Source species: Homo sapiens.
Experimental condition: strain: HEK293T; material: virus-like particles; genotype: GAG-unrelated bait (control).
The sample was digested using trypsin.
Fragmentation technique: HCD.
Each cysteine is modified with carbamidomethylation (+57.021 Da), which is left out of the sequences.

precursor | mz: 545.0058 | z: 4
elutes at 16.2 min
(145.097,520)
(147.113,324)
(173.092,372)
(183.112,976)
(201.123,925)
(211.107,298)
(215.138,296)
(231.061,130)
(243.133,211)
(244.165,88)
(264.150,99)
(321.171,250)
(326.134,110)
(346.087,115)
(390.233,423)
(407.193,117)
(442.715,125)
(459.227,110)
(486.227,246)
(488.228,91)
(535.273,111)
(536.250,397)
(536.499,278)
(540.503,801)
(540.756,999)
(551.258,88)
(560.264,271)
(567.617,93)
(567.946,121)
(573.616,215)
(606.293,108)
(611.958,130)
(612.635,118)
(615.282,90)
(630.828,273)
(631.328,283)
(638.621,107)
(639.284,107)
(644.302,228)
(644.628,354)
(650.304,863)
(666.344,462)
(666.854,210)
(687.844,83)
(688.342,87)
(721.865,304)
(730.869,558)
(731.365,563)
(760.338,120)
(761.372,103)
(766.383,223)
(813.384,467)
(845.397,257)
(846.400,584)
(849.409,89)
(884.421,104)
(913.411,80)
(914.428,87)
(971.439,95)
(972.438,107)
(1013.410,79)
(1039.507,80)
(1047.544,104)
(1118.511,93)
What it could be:
* EVDDDTKKQFSAGDNHSGVK (0.99)
Formula: C90H141N27O36 | Calculated monoisotopic mass: 2176.0033 Da | Precursor error: -4.2 ppm | Share of listed intensity explained: 48% | From protein: Sushi domain-containing protein 5 (SUSD5, O60279) | Position in protein: 309-328 | Organism: Homo sapiens
Peak identities: 147.113 = y1+, 201.123 = a2+, 211.107 = b2-H2O+, 231.061 = int. DD, 264.150 = y5++, 321.171 = y6++, 326.134 = b3-H2O+, 346.087 = int. DDD, 390.233 = y4+, 407.193 = y8++, 442.715 = y9++, 486.227 = y10++, 535.273 = y15+++, 540.503 = prec-H2O++++, 540.756 = prec-NH3++++, 551.258 = y11-NH3++, 573.616 = y16+++, 611.958 = y17+++, 615.282 = y12-NH3++, 644.628 = b18+++, 650.304 = y18+++, 687.844 = y13++, 688.342 = y13++ M+1, 760.338 = b14-NH3++, 813.384 = y8+, 884.421 = y9+, 913.411 = b8-H2O+, 971.439 = y10+, 972.438 = y10+ M+1, 1118.511 = y11+